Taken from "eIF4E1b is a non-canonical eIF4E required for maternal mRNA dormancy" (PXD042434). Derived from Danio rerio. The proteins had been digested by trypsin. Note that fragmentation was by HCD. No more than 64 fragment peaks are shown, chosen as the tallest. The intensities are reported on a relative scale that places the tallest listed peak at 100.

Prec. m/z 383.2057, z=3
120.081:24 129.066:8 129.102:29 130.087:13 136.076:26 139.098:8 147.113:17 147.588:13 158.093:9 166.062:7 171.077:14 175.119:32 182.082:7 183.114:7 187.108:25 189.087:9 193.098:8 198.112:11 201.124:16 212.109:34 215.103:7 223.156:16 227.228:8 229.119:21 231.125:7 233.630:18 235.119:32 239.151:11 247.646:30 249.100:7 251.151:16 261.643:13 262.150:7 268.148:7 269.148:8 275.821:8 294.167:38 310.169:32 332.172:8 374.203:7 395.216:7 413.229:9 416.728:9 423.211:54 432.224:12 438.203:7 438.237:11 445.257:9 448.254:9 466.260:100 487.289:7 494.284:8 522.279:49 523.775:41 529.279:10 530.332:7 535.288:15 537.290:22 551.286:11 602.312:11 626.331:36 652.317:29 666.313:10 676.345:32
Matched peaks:
182.082  y1 +Y
432.224  y3 +HI
529.279  y4 +P
626.331  y5 +P
294.167  b2 +RH
147.588  b2++
423.211  b3 +E
212.109  b3++
522.279  b4 +V
261.643  b4++
310.169  b5++ +P
395.216  a3
494.284  a4
332.172  internal PPH
445.257  internal PPHI
136.076  Imm-Y
Proposed peptides:
#1 RHEVPPHIY: firm
Modifications: none
Elemental formula: C53H78N16O13
Theoretical neutral mass: 1146.5934 Da
Explained intensity: 31%
Bond coverage: 6 of 8
Residues whose order the peaks leave open: R1-H2, H7-I8